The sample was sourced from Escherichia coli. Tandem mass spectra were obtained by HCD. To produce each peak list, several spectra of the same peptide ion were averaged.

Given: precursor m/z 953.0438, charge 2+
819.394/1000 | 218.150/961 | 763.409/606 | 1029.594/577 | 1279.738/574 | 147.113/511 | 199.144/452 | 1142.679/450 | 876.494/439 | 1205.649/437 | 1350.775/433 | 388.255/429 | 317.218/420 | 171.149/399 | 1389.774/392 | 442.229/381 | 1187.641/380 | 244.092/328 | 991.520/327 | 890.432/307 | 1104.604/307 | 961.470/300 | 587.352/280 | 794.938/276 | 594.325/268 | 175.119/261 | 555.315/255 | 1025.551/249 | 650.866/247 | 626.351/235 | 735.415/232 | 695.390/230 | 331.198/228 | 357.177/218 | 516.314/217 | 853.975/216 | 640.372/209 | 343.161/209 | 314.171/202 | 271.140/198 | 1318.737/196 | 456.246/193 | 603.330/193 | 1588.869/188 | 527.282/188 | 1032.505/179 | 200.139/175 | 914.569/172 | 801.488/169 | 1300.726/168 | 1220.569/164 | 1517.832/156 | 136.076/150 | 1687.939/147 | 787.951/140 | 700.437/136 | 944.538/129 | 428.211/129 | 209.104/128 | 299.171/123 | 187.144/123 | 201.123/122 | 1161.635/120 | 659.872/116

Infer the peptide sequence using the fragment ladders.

Given a precursor m/z of 953.0438 and a charge of 2+, the neutral mass equals 1904.073 Da.

With water plus a proton (19.018) as the starting point, the y ladder from the C-terminus reads:
y1 147.113: +128.095 = K
y2 218.150: +71.037 = A
y3 317.218: +99.068 = V
y4 388.255: +71.037 = A
y5 516.314: +128.059 = Q
y6 587.352: +71.038 = A
y7 700.437: +113.085 = L/I
y8 801.488: +101.051 = T
y9 914.569: +113.081 = L/I
y10 1029.594: +115.025 = D
y11 1142.679: +113.085 = L/I
y12 1279.738: +137.059 = H
y13 1350.775: +71.037 = A
Difference between MH+ and the last y ion: 554.31 = residues not identified by this step

Beginning at a proton (1.007), read the b ions from the N-terminus:
b2 199.144: +198.137 = maybe V + V
b3 314.171: +115.027 = D
b4 442.229: +128.058 = Q
b5 555.315: +113.086 = L/I
b6 626.351: +71.036 = A
b7 763.409: +137.058 = H
b8 876.494: +113.085 = L/I
b9 991.520: +115.026 = D
b10 1104.604: +113.084 = L/I
b11 1205.649: +101.045 = T
b12 1318.737: +113.088 = L/I
b13 1389.774: +71.037 = A
b14 1517.832: +128.058 = Q
b15 1588.869: +71.037 = A
b16 1687.939: +99.070 = V
Whole peptide (MH+, less water) minus the last b ion: 199.13 = a gap consistent with A + K

These steps get as far as <gap 198.137>DQLAHLDLTLAQAVAK, leaving the gaps open. I and L are not distinguished.

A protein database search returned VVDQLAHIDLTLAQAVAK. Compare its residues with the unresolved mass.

VV accounts for the 198.137 gap (calc. 198.137).
Calculated mass 1904.073 Da; observed 1904.073 Da.

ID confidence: 0.99
Ion assignments: 147.113 y1, 218.150 y2, 317.218 y3, 388.255 y4, 516.314 y5, 587.352 y6, 700.437 y7, 801.488 y8, 914.569 y9, 1029.594 y10, 1142.679 y11, 1279.738 y12, 640.372 y12 2+, 1350.775 y13, 853.975 y16 2+, 199.144 b2, 314.171 b3, 442.229 b4, 555.315 b5, 626.351 b6, 763.409 b7, 876.494 b8, 991.520 b9, 1104.604 b10, 1205.649 b11, 603.330 b11 2+, 1318.737 b12, 659.872 b12 2+, 1389.774 b13, 695.390 b13 2+, 1517.832 b14, 1588.869 b15, 794.938 b15 2+, 1687.939 b16, 200.139 y2-H2O, 201.123 y2-NH3, 787.951 y15-NH3 2+, 1187.641 b11-H2O, 594.325 b11-H2O 2+, 1300.726 b12-H2O, 650.866 b12-H2O 2+, 171.149 a2, 735.415 a7, 944.538 precursor-NH3 2+, 209.104 int(AH), 244.092 int(DQ), 271.140 int(AQA), 299.171 int(QAV), 343.161 int(VDQ), 357.177 int(DQL), 428.211 int(DQLA), 456.246 int(VDQL)